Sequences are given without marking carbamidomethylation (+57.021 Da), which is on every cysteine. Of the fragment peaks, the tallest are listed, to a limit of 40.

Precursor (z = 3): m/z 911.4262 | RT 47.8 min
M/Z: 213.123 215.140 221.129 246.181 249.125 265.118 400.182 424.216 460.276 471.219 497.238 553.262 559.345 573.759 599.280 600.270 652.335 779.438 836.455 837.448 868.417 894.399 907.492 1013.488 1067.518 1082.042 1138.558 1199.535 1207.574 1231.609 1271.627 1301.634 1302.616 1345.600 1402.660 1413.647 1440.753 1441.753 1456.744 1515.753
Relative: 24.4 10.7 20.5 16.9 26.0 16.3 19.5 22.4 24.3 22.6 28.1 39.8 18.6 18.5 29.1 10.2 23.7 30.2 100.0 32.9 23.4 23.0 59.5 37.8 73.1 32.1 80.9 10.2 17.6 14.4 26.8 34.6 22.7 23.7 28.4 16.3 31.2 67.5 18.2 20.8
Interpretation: ADVNAQSSTGNTALTYACAGGYVDVVK 90%
Modifications: only the fixed ones; Monoisotopic mass: 2731.2759 Da; Precursor mass error: -7.0 ppm; Matched intensity: 51%; Bond coverage: 14 of 26; From protein: Ankyrin repeat domain-containing protein 17 (ANKRD17, O75179); Position in protein: 325-351; Precursor neutral mass: 2731.257 Da
Peak assignments: 215.140 is LT internal, 246.181 is y2, 265.118 is TY internal, 400.182 is b4, 460.276 is y4, 471.219 is b5, 559.345 is y5, 599.280 is b6, 779.438 is y7, 836.455 is y8, 907.492 is y9, 1067.518 is y10, 1138.558 is y11, 1199.535 is b13-18, 1301.634 is y12, 1402.660 is y13, 1413.647 is b15-18, 1515.753 is y14

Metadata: Sampled organism(s): Homo sapiens. The sample: run type: fraction series; material: cell lysate tryptic digest; method: 2D SCX-RP UHPLC-MS/MS, short gradients; fraction: SCX flow-through. Digestion enzyme: trypsin. Fragmented using HCD.